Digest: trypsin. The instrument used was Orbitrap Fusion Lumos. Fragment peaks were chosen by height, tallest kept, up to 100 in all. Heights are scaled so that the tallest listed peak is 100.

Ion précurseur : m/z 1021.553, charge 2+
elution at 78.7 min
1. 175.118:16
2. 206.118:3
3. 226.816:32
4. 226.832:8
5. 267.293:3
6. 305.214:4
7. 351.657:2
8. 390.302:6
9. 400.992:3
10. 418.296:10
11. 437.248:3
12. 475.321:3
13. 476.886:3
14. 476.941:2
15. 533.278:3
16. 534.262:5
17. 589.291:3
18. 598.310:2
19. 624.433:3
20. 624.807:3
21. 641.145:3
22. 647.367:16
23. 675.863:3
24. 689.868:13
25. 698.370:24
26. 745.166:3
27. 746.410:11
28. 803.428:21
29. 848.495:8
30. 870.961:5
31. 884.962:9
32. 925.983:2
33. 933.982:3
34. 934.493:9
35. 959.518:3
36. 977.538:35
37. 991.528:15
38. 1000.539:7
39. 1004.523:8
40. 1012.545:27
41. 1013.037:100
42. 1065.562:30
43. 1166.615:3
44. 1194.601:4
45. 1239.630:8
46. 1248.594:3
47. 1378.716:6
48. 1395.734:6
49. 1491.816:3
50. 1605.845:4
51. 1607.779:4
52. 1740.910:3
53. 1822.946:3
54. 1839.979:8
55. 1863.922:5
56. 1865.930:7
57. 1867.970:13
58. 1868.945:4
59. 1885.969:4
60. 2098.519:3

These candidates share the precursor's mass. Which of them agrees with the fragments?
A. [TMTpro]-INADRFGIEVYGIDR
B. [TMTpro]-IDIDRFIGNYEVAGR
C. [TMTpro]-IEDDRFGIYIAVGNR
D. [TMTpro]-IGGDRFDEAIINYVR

It's D: [TMTpro]-IGGDRFDEAIINYVR.

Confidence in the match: firm
Identified fragments: [(175.118, "y1"), (305.214, "intact tag"), (390.302, "a1"), (418.296, "b1"), (437.248, "y3"), (475.321, "b2"), (533.278, "y4-H2O"), (534.262, "y4-NH3"), (589.291, "b8-NH3++"), (624.807, "b9-NH3++"), (647.367, "b4"), (689.868, "b10++"), (698.370, "y11++"), (746.410, "b11++"), (803.428, "b12++"), (848.495, "y7"), (884.962, "b13++"), (925.983, "b14-NH3++"), (934.493, "b14++"), (959.518, "y8-H2O"), (977.538, "y8"), (1012.545, "precursor-H2O++"), (1013.037, "precursor-NH3++"), (1065.562, "b7"), (1166.615, "a8"), (1194.601, "b8"), (1239.630, "y10"), (1378.716, "b10"), (1395.734, "y11"), (1491.816, "b11"), (1605.845, "b12"), (1607.779, "y14-NH3"), (1839.979, "a14"), (1867.970, "b14")]